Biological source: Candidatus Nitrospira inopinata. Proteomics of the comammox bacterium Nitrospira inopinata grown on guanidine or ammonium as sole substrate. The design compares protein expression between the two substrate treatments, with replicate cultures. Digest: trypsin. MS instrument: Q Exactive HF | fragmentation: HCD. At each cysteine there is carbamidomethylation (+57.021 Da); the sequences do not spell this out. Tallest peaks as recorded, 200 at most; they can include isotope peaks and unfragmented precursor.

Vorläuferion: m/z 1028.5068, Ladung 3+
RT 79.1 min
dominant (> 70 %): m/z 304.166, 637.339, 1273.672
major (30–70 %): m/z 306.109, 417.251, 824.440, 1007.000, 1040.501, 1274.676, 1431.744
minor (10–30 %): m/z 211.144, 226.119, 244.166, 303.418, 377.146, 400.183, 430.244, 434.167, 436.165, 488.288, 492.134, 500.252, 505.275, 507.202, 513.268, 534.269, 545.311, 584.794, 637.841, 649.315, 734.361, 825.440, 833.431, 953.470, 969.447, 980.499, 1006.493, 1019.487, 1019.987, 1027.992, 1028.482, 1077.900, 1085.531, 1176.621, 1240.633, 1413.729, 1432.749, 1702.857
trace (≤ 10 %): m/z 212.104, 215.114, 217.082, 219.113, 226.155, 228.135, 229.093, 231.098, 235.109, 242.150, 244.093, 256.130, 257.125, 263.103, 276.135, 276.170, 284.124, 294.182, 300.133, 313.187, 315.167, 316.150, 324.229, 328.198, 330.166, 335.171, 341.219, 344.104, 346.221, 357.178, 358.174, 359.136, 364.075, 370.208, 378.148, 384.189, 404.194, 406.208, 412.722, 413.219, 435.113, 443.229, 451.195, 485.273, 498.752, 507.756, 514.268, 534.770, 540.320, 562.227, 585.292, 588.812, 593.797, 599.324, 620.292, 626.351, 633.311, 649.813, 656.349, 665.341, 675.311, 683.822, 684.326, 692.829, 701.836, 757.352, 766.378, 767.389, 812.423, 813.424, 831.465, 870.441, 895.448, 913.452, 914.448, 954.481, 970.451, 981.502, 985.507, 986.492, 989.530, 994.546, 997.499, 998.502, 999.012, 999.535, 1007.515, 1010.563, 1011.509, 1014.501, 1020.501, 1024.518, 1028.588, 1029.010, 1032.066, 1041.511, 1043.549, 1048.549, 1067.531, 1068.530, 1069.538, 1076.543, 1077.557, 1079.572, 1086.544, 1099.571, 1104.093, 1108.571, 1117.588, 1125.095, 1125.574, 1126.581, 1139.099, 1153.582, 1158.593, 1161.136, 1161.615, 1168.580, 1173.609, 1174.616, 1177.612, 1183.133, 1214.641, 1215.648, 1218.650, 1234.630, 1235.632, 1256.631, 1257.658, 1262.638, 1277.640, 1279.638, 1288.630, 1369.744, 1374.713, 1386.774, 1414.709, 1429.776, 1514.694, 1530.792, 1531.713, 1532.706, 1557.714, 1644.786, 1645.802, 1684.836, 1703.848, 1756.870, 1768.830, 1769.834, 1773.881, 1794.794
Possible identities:
  (+43.01)-FIIAGADSGNGTYAGDVGTPPVFVTGTNWR (prob. 90%)
Modified residues: carbamylation on the N-terminus
Molecular formula: C138H203N37O44
Calculated monoisotopic mass: 3082.4785 Da
Explained intensity: 32%
Species: Candidatus Nitrospira
Observed mass: 3082.499 Da
Stretches of unproven order: F1-I2, A6-Y13, G15-V17, G26-R30
Matched peaks: 633.311 y5, 734.361 y6, 833.431 y7, 980.499 y8, 1079.572 y9, 1176.621 y10, 588.812 y10++, 1273.672 y11, 637.339 y11++, 1374.713 y12, 1431.744 y13, 1702.857 y16, 1773.881 y17, 304.166 b2, 417.251 b3, 488.288 b4, 545.311 b5, 1413.729 y13-H2O, 1414.709 y13-NH3, 1684.836 y16-H2O, 1756.870 y17-NH3, 276.170 a2, 229.093 int. GNG, 242.150 int. IAG, 244.093 int. GAD, 256.130 int. GTP, 294.182 int. PPV, 313.187 int. IAGA, 540.320 int. PPVFV, 637.841 y11++ M+1, 981.502 y8 M+1, 1274.676 y11 M+1, 1432.749 y13 M+1, 1703.848 y16 M+1